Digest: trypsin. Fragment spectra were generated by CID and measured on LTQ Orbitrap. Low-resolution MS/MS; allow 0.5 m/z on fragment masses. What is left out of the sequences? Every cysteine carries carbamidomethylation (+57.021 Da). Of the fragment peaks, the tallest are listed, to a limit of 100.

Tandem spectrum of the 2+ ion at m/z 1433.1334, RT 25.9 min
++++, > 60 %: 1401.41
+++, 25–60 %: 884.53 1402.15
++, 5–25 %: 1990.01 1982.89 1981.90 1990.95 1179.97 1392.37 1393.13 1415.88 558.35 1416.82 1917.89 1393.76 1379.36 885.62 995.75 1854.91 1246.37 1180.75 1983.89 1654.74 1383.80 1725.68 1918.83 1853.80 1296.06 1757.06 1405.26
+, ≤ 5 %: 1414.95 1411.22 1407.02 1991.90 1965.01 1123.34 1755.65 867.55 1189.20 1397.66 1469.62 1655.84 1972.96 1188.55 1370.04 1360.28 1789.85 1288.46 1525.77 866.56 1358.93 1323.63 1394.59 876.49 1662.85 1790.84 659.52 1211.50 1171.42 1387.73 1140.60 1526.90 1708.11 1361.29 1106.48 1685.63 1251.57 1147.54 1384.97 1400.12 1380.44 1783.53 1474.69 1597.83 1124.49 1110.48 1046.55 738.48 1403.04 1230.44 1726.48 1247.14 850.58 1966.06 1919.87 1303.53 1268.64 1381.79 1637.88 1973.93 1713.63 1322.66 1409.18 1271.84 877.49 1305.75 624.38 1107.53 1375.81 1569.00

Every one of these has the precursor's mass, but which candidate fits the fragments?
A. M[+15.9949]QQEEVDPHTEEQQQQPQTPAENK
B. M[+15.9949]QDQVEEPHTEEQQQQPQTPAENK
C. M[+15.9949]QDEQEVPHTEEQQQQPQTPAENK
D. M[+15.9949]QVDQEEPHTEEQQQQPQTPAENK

M[+15.9949]QVDQEEPHTEEQQQQPQTPAENK, option D. b and y ion matches: 21 for A, 22 for B, 21 for C and 24 for D.

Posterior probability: 0.99
What each peak is: 558.35 (y5), 659.52 (y6), 866.56 (y8-H2O), 867.55 (y8-NH3), 876.49 (b7), 877.49 (b7 M+1), 884.53 (y8), 885.62 (y8 M+1), 1110.48 (b9), 1140.60 (y10), 1188.55 (y20 2+), 1211.50 (b10), 1268.64 (y11), 1322.66 (b11-H2O), 1323.63 (b11-NH3), 1469.62 (b12), 1525.77 (y13), 1526.90 (y13 M+1), 1597.83 (b13), 1637.88 (y14-NH3), 1654.74 (y14), 1655.84 (y14 M+1), 1725.68 (b14), 1853.80 (b15), 1854.91 (b15 M+1), 1972.96 (y17-NH3), 1973.93 (y17-NH3 M+1), 1981.90 (b16), 1982.89 (b16 M+1), 1990.01 (y17), 1990.95 (y17 M+1)